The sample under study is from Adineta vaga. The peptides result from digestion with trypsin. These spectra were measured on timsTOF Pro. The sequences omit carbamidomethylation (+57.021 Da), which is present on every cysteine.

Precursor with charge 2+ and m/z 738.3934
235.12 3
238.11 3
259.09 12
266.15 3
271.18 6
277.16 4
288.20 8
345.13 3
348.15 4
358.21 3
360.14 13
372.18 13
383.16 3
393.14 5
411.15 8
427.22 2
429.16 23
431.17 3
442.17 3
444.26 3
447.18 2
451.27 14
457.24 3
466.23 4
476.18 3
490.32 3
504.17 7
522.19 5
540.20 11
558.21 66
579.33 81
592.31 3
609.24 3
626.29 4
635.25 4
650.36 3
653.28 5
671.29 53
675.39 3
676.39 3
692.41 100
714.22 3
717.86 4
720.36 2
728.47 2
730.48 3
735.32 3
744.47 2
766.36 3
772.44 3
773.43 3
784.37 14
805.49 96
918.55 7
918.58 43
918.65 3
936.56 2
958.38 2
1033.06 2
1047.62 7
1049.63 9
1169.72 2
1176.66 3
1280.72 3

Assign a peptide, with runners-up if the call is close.
1) [Gln->pyro-Glu]-QSTEELLIQYLR [99%]

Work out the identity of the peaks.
{"y5": 692.41, "y6": 805.49, "y4": 579.33, "b5": 558.21, "b6": 671.29, "y7": 918.58, "b4": 429.16, "b7": 784.37, "y3": 451.27, "int EEL": 372.18, "int TEE": 360.14, "int EE": 259.09, "b5-H2O": 540.20, "b4-H2O": 411.15, "y2": 288.20, "y8": 1047.62, "y2-NH3": 271.18, "b6-H2O": 653.28, "int YL": 277.16, "y9": 1176.66, "b7-H2O": 766.36, "y5-NH3": 675.39}

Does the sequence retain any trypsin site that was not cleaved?
No, none.